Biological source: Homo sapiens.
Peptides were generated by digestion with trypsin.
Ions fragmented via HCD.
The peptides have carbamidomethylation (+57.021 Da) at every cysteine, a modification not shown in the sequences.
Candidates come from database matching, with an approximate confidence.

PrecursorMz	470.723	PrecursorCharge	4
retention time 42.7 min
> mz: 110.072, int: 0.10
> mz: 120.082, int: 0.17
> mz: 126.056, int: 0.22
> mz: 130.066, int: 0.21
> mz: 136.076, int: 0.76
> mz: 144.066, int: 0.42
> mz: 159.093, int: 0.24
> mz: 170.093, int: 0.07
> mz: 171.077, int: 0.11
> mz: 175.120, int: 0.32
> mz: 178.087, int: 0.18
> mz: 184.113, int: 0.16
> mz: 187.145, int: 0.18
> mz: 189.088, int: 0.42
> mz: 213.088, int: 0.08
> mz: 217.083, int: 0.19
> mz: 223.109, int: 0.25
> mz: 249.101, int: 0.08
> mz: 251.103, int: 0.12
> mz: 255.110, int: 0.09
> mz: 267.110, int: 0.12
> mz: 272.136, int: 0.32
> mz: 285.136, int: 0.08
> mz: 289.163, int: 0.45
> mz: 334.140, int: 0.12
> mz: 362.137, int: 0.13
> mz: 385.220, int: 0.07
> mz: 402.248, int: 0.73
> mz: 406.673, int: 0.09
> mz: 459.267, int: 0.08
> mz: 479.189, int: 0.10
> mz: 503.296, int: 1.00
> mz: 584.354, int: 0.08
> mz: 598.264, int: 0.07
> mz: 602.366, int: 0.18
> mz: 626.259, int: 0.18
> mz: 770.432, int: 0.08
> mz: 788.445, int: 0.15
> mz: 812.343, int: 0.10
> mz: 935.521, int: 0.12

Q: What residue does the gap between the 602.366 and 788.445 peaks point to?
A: Delta = 186.079; match: tryptophan (W) (residue mass 186.079).

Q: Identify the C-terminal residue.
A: Arginine [R].

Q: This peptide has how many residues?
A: Peptide length = 15 residues.

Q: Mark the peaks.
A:
- y1 +R, 175.120
- y2 +N, 289.163
- y3 +L, 402.248
- y4 +T, 503.296
- y5 +V, 602.366
- y6 +W, 788.445
- y7 +F, 935.521
- b2 +DT, 217.083
- y2-NH3, 272.136
- y3-NH3, 385.220
- y5-H2O, 584.354
- y6-H2O, 770.432
- b3-H2O, 362.137
- a2, 189.088
- int(PD), 213.088
- int(YS-CO), 223.109
- int(EH-H2O), 249.101
- int(YS), 251.103
- int(EH), 267.110
- int(HF), 285.136
- int(PDEH), 479.189
- int(PDEHF), 626.259
- int(PDEHFW), 812.343
- H immonium, 110.072
- F immonium, 120.082
- Y immonium, 136.076
- W immonium, 159.093

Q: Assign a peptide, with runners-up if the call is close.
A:
  DTYSPDEHFWVTLNR: 99%

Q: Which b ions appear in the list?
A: b2.

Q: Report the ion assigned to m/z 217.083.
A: You are looking at b2 at m/z 217.083, which corresponds to the first 2 residues (DT), charge 1+.

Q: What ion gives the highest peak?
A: Ion: y4. m/z: 503.296. Corresponds to the last 4 residues (TLNR), charge 1+.

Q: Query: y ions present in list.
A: y1, y2, y3, y4, y5, y6 and y7.